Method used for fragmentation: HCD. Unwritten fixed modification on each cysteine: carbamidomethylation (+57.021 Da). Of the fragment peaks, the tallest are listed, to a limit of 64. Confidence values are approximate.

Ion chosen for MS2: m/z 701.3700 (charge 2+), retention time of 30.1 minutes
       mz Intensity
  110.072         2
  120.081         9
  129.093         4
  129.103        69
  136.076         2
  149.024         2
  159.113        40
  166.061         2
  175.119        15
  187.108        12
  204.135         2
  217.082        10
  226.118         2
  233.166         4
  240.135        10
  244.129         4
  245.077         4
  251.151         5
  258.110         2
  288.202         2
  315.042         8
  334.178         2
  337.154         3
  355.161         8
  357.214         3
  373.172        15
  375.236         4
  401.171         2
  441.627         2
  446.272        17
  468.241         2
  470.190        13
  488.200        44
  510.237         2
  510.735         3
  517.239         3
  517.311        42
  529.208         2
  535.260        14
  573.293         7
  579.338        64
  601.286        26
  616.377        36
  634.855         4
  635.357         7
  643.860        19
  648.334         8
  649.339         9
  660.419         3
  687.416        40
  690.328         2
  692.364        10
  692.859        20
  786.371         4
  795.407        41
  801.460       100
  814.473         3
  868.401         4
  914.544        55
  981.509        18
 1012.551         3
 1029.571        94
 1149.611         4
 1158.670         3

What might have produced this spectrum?
N(+0.98)EKDINAVAASLR
Probability correct: 0.99

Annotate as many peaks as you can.
175.12: y(1)
217.08: a(2)
244.13: internal-KD
245.08: b(2)
288.20: y(2)
355.16: b(3)-H2O
357.21: internal-KDI
373.17: b(3)
375.24: y(3)
446.27: y(4)
470.19: b(4)-H2O
488.20: b(4)
517.31: y(5)
573.29: a(5)
579.34: y(11)++
601.29: b(5)
616.38: y(6)
634.86: y(12)-H2O++
643.86: y(12)++
687.42: y(7)
692.36: p-H2O++
692.86: p-NH3++
786.37: b(7)
801.46: y(8)
868.40: b(8)-NH3
914.54: y(9)
1012.55: y(10)-NH3
1029.57: y(10)

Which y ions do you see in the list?
y1, y2, y3, y4, y5, y6, y7, y8, y9, y10, y11 and y12.

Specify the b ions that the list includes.
b2, b3, b4, b5 and b7.